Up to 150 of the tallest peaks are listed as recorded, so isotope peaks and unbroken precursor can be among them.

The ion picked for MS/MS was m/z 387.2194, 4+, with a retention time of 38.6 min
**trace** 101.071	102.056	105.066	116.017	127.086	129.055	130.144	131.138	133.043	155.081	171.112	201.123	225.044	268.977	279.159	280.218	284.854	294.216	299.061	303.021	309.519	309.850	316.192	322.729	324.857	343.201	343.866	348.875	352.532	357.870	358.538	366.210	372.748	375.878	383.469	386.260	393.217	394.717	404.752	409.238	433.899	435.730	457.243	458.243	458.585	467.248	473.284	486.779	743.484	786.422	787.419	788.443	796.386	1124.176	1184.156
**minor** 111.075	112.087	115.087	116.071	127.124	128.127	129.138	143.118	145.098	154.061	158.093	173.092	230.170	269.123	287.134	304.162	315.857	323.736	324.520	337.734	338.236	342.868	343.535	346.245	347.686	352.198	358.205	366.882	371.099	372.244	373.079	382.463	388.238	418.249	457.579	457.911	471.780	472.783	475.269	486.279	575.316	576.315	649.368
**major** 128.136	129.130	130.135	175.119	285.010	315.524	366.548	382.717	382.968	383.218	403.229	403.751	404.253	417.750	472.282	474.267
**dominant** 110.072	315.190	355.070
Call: [+229.1629]-K[+229.1629]SC[+57.0215]HTAVER (confident)
PTMs: a TMT 6/10/11-plex tag on the N-terminus, a TMT 6/10/11-plex tag on K1 and carbamidomethylation on C3; Precursor mass error: -0.9 ppm; Explained intensity: 55%; Protein match: Serotransferrin (INHCA, A0A8C0TKF4); Protein's organism: Canis lupus; Stretches of unproven order: none
Annotated peaks: E immonium at 102.06 | H immonium at 110.07 | H immonium M+1 at 111.08 | R-NH3 immonium at 112.09 | reporter at 127.12 | reporter at 128.13 | reporter at 128.14 | reporter at 129.13 | reporter at 129.14 | reporter at 130.14 | reporter at 130.14 | reporter at 131.14 | C(cam) immonium at 133.04 | internal AV-CO at 143.12 | internal TA-CO at 145.10 | internal TA-H2O at 155.08 | y1-NH3 at 158.09 | internal AV at 171.11 | internal TA at 173.09 | y1 at 175.12 | whole tag at 230.17 | y5-H2O 2+ at 279.16 | y2-NH3 at 287.13 | b1 2+ at 294.22 | y2 at 304.16 | b4 3+ at 324.52 | b4 3+ M+1 at 324.86 | b2 2+ at 337.73 | b2 2+ M+1 at 338.24 | y6-H2O 2+ at 347.69 | b5 3+ at 358.21 | b5 3+ M+1 at 358.54 | parent-H2O 4+ at 382.72 | parent-NH3 4+ at 382.97 | parent-NH3 4+ M+1 at 383.22 | parent-NH3 4+ M+2 at 383.47 | y3 at 403.23 | b3-NH3 2+ at 409.24 | b3 2+ at 417.75 | b3 2+ M+1 at 418.25 | y4-NH3 at 457.24 | y4 at 474.27 | y4 M+1 at 475.27 | b4 2+ at 486.28 | b4 2+ M+1 at 486.78 | y5 at 575.32 | y5 M+1 at 576.32

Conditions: The analysed material came from Canis lupus familiaris. Cerebrospinal fluid proteomes of healthy dogs, dogs with idiopathic epilepsy with or without antiepileptic medication, and dogs with seizures due to structural brain abnormalities were compared. Individual samples were TMT-labelled and multiplexed with a pooled internal standard. The sample: material: cerebrospinal fluid. Enzyme used for proteolysis: trypsin. The instrument used was Q Exactive Plus.